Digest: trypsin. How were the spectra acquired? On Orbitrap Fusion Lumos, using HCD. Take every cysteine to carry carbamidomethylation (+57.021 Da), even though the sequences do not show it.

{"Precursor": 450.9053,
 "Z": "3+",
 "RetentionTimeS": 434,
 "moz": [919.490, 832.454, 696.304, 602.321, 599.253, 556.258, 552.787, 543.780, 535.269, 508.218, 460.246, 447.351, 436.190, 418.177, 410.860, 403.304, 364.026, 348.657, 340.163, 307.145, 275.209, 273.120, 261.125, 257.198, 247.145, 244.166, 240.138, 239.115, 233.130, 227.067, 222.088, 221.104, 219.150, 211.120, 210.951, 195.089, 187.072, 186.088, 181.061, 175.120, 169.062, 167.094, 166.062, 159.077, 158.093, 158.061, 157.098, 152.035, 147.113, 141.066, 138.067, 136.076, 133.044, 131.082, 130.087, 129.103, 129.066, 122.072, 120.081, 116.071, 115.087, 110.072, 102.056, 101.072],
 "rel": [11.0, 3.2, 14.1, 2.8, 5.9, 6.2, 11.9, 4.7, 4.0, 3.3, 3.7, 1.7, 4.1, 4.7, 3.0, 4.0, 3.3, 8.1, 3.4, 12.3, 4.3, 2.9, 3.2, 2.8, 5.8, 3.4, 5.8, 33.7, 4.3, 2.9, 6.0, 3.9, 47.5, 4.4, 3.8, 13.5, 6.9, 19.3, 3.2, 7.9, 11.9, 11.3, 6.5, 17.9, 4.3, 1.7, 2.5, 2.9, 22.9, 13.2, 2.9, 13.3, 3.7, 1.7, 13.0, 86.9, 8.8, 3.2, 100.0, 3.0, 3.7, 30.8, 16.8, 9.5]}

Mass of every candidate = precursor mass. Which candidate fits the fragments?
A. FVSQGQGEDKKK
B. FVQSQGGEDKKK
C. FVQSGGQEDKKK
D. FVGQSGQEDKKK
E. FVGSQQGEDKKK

Answer D: FVGQSGQEDKKK. Looking at matched b and y ions, we get 7 for A, 6 for B, 7 for C, 9 for D and 7 for E.

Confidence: 99%
Peak identities: Imm-F (120.08), y1-H2O (129.10), a2 (219.15), y1 (147.11), Imm-E (102.06), y1-NH3 (130.09), y10^2 (552.79), y8 (919.49), Imm-Q (101.07), b2 (247.15), y10-H2O^2 (543.78), y2 (275.21), y3 (403.30), y8^2 (460.25), y7 (832.45), internal GQS (273.12), y11^2 (602.32), y2-H2O (257.20)